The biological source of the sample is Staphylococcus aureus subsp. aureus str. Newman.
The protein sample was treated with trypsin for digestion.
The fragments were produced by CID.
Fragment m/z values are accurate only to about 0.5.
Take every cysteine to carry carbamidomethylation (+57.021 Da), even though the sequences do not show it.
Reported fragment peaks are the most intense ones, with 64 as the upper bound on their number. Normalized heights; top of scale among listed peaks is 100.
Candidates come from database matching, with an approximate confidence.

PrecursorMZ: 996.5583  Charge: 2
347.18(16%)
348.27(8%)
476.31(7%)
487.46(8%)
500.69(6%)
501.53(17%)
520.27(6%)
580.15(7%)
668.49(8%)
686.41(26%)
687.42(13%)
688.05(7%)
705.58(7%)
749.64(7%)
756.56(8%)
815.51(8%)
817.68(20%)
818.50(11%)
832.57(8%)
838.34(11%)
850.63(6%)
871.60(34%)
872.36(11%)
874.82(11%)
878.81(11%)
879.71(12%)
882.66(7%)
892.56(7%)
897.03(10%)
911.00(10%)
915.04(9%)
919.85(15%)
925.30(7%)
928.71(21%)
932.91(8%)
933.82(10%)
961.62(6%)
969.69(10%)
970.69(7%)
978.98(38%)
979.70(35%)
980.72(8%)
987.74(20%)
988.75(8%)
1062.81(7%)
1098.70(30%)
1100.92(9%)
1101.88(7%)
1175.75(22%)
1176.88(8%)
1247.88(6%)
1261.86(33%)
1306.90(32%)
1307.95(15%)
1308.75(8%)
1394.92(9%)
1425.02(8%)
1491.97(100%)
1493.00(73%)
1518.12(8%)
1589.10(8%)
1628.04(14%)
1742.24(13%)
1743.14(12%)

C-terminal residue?
The residue is lysine (K).

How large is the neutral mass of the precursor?
By the relation M = (m/z − 1.00728) × 2, M is 1991.102 Da.

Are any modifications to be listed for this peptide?
Yes, it carries a heavy SILAC label on K4 and a heavy SILAC label on K17.

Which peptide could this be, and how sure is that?
HLNK(+8)PFFIGIMPIASYK(+8) [99%]

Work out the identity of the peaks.
476.31 [y4], 686.41 [y6], 817.68 [y7], 1100.92 [y10], 1247.88 [y11], 1394.92 [y12], 1491.97 [y13], 1628.04 [y14], 1742.24 [y15], 871.60 [y15^2+], 501.53 [b4], 892.56 [b7], 1062.81 [b9], 1175.75 [b10], 1306.90 [b11], 838.34 [b15^2+], 668.49 [y6-H2O], 969.69 [y9-H2O], 347.18 [b3-H2O], 874.82 [b7-H2O], 687.42 [y6 isotope], 818.50 [y7 isotope], 1101.88 [y10 isotope], 1176.88 [b10 isotope], 1307.95 [b11 isotope], 1493.00 [y13 isotope], 1743.14 [y15 isotope]

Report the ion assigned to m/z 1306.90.
Peak m/z 1306.90 -> b11: the first 11 residues (HLNKPFFIGIM), charge 1+.

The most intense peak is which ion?
The peak at m/z 1491.97 is assigned to y13, which represents the last 13 residues (PFFIGIMPIASYK), charge 1+.

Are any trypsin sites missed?
It has none.